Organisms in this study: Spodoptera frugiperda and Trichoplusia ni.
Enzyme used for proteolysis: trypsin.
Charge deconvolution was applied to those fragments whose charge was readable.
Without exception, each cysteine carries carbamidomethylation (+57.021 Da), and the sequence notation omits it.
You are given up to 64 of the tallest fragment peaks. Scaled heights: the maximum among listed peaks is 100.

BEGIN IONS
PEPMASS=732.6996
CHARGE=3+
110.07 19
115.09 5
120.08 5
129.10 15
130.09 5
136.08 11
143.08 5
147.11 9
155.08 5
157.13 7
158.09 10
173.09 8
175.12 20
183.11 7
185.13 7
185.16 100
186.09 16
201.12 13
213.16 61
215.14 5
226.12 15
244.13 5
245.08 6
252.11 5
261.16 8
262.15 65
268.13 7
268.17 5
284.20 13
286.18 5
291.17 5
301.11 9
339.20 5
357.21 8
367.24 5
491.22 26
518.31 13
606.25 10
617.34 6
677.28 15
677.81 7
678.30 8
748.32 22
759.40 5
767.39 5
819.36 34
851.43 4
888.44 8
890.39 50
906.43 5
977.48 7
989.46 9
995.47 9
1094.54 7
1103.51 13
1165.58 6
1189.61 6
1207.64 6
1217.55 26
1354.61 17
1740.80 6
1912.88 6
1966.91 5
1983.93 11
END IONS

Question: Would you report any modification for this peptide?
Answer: Nope.

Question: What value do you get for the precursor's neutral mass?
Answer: The expression (m/z − 1.00728) × 3 evaluates to 2195.077 Da.

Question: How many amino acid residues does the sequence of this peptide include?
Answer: 21 residues long.

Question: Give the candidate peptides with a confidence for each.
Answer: VLATALCLHNNVAAAADNDSR 99%

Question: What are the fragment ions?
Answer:
immonium H	110.07
int. AA-CO	115.09
int. AA	143.08
int. AT-H2O	155.08
int. LA-CO	157.13
y(1)-NH3	158.09
int. AT	173.09
y(1)	175.12
int. LA	185.13
a(2)	185.16
b(2)	213.16
int. ATA-H2O	226.12
int. ATA	244.13
int. HN	252.11
y(2)	262.15
int. LAT-H2O	268.17
b(3)	284.20
int. LAT	286.18
int. ADN	301.11
int. LATA	357.21
b(4)-H2O	367.24
y(4)	491.22
y(5)	606.25
y(6)	677.28
y(13)++	677.81
y(7)	748.32
y(8)	819.36
y(9)	890.39
y(17)++	906.43
y(10)	989.46
y(11)	1103.51
b(11)-H2O	1189.61
y(12)	1217.55
y(13)	1354.61
y(16)	1740.80
y(18)	1912.88
y(19)-NH3	1966.91
y(19)	1983.93